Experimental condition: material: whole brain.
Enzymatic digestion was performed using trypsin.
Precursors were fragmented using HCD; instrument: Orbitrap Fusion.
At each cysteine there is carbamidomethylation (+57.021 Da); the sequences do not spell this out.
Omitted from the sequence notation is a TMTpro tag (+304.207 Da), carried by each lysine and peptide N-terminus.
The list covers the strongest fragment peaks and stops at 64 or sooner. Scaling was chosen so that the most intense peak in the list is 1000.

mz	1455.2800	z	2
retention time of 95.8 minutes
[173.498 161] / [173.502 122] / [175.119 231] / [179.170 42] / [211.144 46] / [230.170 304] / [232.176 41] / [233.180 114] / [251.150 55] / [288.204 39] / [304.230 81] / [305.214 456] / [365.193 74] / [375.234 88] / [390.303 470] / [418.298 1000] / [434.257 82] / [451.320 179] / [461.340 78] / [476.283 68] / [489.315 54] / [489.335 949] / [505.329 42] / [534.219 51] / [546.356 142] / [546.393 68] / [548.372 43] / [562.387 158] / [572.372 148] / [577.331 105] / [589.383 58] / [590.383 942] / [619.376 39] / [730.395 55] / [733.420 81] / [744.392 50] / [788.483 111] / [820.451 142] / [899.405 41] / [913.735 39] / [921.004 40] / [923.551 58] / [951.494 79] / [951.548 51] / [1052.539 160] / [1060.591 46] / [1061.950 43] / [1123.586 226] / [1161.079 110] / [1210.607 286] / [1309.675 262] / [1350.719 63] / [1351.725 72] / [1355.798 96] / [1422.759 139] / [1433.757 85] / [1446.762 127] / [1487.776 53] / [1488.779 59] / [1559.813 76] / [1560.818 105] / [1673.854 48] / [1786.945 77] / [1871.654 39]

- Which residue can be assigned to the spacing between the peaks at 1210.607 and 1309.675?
  With a residue mass of 99.068, valine (V) matches the gap of 99.068.

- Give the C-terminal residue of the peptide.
  It is arginine (R).

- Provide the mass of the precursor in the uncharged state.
  It comes to 2908.545 Da, via (m/z − 1.00728) × 2.

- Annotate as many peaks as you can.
  y1 175.119; internal HL 251.150; y2 288.204; cleaved tag 305.214; internal LNH 365.193; y3 375.234; a1 390.303; b1 418.298; a2 461.340; y4 476.283; b2 489.335; internal PTYGD 534.219; a3 562.387; b3-H2O 572.372; y5 577.331; b3 590.383; y7 733.420; b5 788.483; y8 820.451; a6 923.551; y9 951.494; b6 951.548; y10 1052.539; b8 1123.586; y12 1210.607; y13 1309.675; b10 1350.719; b10 M+1 1351.725; y14 1422.759; parent-NH3++ 1446.762; b11 1487.776; b11 M+1 1488.779; y15 1559.813; y15 M+1 1560.818; y16 1673.854

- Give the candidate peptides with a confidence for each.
  LATPTYGDLNHLVSATMSGVTTSLR [90%]

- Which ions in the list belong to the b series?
  b1, b2, b3, b5, b6, b8, b10 and b11.